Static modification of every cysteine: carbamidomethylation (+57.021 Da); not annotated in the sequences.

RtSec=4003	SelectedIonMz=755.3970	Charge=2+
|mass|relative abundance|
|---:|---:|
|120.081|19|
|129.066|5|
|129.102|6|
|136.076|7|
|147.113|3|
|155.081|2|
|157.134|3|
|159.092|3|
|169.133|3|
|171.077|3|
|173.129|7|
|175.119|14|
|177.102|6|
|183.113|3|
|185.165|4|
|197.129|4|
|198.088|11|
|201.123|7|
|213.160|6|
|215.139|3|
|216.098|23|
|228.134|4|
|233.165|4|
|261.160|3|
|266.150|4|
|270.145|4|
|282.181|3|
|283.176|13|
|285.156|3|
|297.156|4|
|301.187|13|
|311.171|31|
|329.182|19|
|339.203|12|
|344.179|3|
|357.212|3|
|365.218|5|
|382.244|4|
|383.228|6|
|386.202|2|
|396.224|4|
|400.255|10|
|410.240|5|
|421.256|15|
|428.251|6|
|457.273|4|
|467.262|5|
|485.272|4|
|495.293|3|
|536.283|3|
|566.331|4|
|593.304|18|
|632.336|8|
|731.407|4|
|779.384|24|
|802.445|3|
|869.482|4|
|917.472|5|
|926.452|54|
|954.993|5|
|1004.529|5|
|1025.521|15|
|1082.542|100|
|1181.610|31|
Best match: GASLVGVFWGDFVR
Chance of being right: 99%
Modifications: none
Calculated monoisotopic mass: 1508.7776 Da
Bond coverage: 11 of 13
Protein: NADPH:quinone oxidoreductase (H16_A2377, Q0K949)
Protein's organism: Cupriavidus necator
Residues whose order the peaks leave open: G1-A2, F12-V13
Annotation: 120.081 [immonium F], 129.066 [b2], 159.092 [immonium W], 173.129 [int SL-CO], 175.119 [y1], 183.113 [int SL-H2O], 185.165 [int LV-CO], 198.088 [b3-H2O], 201.123 [int SL], 213.160 [int LV], 216.098 [b3], 301.187 [a4], 311.171 [b4-H2O], 329.182 [b4], 357.212 [int SLVG], 400.255 [a5], 410.240 [b5-H2O], 421.256 [y3], 428.251 [b5], 467.262 [b6-H2O], 485.272 [b6], 536.283 [y4], 566.331 [b7-H2O], 593.304 [y5], 731.407 [b8], 779.384 [y6], 926.452 [y7], 1025.521 [y8], 1082.542 [y9], 1181.610 [y10]

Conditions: Derived from Cupriavidus necator H16. Sample details: strain: H16 (DSM 428); genome: GCA_000009285.2; material: whole cells; setting: chemostat steady state; medium: minimal medium, ammonium limitation (fructose carbon source); dilution rate: 0.20 per hour. Cleaved with trypsin. Recorded with HCD fragmentation (instrument: Q Exactive HF).